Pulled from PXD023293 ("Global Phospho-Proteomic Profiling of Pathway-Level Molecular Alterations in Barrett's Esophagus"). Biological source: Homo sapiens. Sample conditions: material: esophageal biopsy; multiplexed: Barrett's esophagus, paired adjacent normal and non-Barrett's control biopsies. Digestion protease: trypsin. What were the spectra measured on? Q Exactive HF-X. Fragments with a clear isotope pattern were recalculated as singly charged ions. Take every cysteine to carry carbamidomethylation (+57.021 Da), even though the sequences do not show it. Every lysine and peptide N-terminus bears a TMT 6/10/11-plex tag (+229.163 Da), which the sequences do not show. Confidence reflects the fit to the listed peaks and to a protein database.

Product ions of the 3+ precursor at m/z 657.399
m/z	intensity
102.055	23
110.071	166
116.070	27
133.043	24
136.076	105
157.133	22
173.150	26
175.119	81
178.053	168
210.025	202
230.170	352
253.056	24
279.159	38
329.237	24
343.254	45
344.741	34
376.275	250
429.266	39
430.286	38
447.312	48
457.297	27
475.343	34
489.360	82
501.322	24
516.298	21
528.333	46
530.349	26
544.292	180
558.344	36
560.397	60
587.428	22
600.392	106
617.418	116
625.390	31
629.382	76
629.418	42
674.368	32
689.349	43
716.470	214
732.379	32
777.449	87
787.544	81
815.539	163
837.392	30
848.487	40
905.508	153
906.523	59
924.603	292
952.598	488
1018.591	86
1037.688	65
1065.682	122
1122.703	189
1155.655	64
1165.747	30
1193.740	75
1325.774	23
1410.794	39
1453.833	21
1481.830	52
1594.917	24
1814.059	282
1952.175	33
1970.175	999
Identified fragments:
mz,ion
376.275,y1 +K
489.360,y2 +L
560.397,y3 +A
617.418,y4 +G
777.449,y5 +C
848.487,y6 +A
905.508,y7 +G
1018.591,y8 +L
1155.655,y9 +H
587.428,b1 +K
716.470,b2 +E
815.539,b3 +V
952.598,b4 +H
1065.682,b5 +L
1122.703,b6 +G
1193.740,b7 +A
1410.794,b9 +CG
1481.830,b10 +A
1594.917,b11 +L
600.392,y4-NH3
787.544,a3
924.603,a4
1037.688,a5
1165.747,a7
1453.833,a10
1970.175,precursor
102.055,imm(E)
110.071,imm(H)
133.043,imm(C(cam))
230.170,whole tag
Peptide call: KEVHLGACGALK 0.99
Theoretical neutral mass: 1969.1751 Da
Share of listed intensity explained: 69%
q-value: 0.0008
From protein: Catenin delta-1 (CTNND1, O60716)
Protein positions: 422-433
Precursor neutral mass: 1969.175 Da
Order not fixed by the main ion series: none